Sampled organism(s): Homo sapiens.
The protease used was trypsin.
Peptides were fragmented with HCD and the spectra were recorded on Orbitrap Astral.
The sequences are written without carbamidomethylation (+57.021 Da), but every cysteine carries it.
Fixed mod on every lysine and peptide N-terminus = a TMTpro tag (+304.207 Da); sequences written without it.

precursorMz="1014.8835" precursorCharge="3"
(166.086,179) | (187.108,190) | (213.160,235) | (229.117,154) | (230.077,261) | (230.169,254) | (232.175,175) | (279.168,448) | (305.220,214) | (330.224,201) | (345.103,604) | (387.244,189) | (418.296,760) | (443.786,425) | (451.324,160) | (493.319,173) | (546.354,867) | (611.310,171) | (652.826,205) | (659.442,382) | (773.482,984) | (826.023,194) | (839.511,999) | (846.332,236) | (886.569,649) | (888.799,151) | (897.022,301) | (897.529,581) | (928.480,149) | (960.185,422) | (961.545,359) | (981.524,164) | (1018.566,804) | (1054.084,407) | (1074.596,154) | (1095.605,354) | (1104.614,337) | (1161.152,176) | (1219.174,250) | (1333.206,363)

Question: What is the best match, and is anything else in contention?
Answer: LQLNIVEMKDENATLDGGDVLF
Reliability: firm, 99%
Other possibilities: none close

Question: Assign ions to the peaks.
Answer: {"166.086": "y1", "213.160": "IV internal", "229.117": "VE internal", "230.077": "DGG internal", "279.168": "y2", "345.103": "DGGD internal", "418.296": "b1", "546.354": "b2", "659.442": "b3", "773.482": "b4", "839.511": "b9^2+", "886.569": "b5", "897.022": "b10^2+", "897.529": "b10^2+ 13C", "961.545": "b11^2+", "1018.566": "b12^2+", "1054.084": "b13^2+", "1095.605": "b14-H2O^2+", "1104.614": "b14^2+", "1161.152": "b15^2+", "1333.206": "b19^2+"}

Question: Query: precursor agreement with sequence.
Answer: By calculation the m/z is 1014.8820, which means an error of +1.5 ppm.

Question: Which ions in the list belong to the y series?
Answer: y1 and y2.